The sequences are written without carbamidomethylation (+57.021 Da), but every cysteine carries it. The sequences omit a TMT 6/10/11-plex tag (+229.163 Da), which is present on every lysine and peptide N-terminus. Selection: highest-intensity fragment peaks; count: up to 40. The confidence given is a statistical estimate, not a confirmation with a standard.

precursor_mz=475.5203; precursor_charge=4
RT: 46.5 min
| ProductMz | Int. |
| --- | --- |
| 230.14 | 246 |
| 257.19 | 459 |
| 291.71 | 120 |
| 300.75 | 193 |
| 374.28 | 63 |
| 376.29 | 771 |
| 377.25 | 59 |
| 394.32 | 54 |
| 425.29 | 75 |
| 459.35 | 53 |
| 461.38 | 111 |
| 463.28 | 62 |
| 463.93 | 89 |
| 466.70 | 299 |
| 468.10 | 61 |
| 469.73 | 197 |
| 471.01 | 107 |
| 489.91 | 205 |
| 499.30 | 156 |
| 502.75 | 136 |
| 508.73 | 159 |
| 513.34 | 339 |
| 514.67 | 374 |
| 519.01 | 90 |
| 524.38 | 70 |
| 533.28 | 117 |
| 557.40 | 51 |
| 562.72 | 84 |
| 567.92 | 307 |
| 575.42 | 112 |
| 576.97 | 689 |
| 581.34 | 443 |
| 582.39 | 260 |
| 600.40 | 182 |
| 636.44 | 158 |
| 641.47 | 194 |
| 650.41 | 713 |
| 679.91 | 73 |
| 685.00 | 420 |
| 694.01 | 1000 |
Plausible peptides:
  DKFESSFSHK - 99%
Mods: only the fixed ones; Mass error: +0.8 ppm; From protein: Ubiquitin-like modifier-activating enzyme 6 (UBA6, A0AVT1); Organism: Homo sapiens; Neutral mass: 1898.052 Da
Fragment assignments:
- 376.29: y1
- 513.34: y2
- 257.19: y2^2+
- 600.40: y3
- 300.75: y3^2+
- 374.28: y4^2+
- 461.38: y6^2+
- 425.29: b3^2+
- 489.91: b4^2+
- 533.28: b5^2+
- 576.97: b6^2+
- 650.41: b7^2+
- 694.01: b8^2+
- 508.73: b9^3+
- 524.38: b5-H2O^2+
- 567.92: b6-H2O^2+
- 641.47: b7-H2O^2+
- 685.00: b8-H2O^2+
- 377.25: y1 isotope

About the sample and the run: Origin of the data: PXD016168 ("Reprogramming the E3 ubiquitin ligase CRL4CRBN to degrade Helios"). Sample from Homo sapiens. Sample details: run type: fraction series; strain: Jurkat; material: cells; health: T-cell acute lymphoblastic leukemia cell line; time: 4 hours; tmt channels: vehicle (DMSO) x3, ALV1 1 µM, ALV2 1 µM; fraction: 7. Enzymatic digestion was performed using trypsin. These are CID spectra acquired on Orbitrap Fusion Lumos. Fragment tolerance: 0.5 m/z.